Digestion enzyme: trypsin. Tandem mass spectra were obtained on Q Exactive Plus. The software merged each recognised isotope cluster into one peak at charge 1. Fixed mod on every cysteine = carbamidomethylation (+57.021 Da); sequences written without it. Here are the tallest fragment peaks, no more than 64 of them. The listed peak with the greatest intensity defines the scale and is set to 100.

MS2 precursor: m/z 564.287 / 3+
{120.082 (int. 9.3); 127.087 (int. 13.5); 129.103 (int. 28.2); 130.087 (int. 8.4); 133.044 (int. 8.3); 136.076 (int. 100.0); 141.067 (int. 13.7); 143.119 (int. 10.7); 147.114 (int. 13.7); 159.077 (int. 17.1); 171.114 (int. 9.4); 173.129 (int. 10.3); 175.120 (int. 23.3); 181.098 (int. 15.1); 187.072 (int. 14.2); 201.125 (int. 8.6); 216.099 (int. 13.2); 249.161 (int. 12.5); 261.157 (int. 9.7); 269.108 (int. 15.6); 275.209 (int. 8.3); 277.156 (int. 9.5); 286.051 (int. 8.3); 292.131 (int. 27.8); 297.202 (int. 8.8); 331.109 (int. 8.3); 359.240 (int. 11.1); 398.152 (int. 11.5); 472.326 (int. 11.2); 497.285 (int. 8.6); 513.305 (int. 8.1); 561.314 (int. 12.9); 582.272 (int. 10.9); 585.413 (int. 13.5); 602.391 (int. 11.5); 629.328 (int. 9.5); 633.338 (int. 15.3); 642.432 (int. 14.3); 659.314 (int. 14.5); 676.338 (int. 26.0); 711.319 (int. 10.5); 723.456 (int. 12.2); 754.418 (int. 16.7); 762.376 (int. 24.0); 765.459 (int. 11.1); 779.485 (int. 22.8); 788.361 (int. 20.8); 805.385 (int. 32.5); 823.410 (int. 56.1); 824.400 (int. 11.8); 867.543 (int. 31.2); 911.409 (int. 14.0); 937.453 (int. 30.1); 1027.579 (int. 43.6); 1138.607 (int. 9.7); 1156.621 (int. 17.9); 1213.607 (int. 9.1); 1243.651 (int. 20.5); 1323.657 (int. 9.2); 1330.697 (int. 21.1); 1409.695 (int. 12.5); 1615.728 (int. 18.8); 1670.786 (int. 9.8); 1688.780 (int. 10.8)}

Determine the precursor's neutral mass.
1689.839 Da, where the mass equals 3 times (m/z − 1.00728).

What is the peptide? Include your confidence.
MHELAETNYDVIKK [confident]

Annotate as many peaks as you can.
129.103 -> y1-H2O, 130.087 -> y1-NH3, 136.076 -> immonium Y, 147.114 -> y1, 269.108 -> b2, 275.209 -> y2, 398.152 -> b3, 582.272 -> b5, 602.391 -> y5, 711.319 -> b6, 765.459 -> y6

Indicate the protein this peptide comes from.
Threonine--tRNA ligase (thrS, A0AB37VCB6), residues 124 to 137 (shared; other genes: 1).

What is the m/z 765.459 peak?
Ion y6 is the peak at m/z 765.459: the last 6 residues (YDVIKK), charge 1+.